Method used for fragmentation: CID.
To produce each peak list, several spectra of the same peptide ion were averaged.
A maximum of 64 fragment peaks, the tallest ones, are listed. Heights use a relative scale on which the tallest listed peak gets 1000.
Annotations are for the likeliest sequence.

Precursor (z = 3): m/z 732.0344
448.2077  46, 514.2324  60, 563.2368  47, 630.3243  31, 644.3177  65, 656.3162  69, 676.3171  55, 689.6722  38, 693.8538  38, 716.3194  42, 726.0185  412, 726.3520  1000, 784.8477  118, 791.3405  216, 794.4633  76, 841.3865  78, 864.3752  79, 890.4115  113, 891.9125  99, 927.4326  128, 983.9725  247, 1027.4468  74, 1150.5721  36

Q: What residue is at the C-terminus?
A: Arginine, i.e. R.

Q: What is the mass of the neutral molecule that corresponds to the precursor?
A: Computed: 2193.081 Da. Method: (m/z − 1.00728) × 3.

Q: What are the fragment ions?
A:
y4	448.2077
y5 +D	563.2368
y6 +I	676.3171
y7 +D	791.3405
y8 +V	890.4115
y9++ +H	514.2324
y13++	716.3194
y14++ +H	784.8477
y15++ +L	841.3865
y16++ +T	891.9125
y17++ +A	927.4326
y18++ +L	983.9725
y18+++	656.3162
b11-NH3	1150.5721
b12-NH3++	644.3177
b13-NH3++	693.8538
prec-H2O+++	726.0185
prec-NH3+++	726.3520

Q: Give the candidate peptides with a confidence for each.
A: QVLATLHEAGFHVDIDASDR
Est. probability: 0.99
Not ruled out: n/a